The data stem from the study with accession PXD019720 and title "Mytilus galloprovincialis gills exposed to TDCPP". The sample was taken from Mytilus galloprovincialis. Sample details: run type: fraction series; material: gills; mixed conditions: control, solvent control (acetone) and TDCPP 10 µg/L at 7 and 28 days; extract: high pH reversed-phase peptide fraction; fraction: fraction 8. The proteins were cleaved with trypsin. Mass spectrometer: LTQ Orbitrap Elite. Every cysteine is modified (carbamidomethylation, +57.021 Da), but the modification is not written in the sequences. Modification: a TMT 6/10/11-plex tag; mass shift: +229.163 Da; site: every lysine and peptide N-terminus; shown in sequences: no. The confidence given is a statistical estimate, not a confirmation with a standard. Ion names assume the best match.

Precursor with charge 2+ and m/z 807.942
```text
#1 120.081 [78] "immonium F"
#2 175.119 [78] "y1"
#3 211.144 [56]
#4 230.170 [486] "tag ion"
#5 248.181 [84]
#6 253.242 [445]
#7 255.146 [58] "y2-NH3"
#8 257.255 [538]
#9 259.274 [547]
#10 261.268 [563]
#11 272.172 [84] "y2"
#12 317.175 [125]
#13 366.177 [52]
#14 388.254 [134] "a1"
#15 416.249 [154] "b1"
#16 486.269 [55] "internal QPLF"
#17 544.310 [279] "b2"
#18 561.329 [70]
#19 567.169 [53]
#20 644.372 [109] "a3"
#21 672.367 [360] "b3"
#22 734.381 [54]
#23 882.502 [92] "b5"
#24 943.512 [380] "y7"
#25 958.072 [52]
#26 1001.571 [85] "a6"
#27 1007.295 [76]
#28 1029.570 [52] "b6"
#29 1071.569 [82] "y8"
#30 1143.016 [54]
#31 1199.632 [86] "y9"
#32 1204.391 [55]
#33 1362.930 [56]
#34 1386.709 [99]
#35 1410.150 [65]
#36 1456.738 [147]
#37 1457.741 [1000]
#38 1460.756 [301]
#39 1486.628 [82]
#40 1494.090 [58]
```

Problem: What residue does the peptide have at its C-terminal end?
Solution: Arginine, i.e. R.

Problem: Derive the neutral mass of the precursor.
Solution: 1613.869 Da, calculated as (m/z − 1.00728) × 2.

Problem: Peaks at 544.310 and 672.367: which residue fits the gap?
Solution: The difference is 128.057, which corresponds to glutamine (Q), residue mass 128.059.

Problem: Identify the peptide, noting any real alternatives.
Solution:
1. WQQPLFWQPR (99%)

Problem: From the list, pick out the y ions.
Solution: y1, y2, y7, y8 and y9.

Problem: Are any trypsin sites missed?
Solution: None.

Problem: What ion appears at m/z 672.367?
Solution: The signal at m/z 672.367 is annotated b3: the first 3 residues (WQQ), charge 1+.

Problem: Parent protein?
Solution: UPAR/Ly6 domain-containing protein (MGAL_10B032446, A0A8B6H0E9), residues 99 to 108.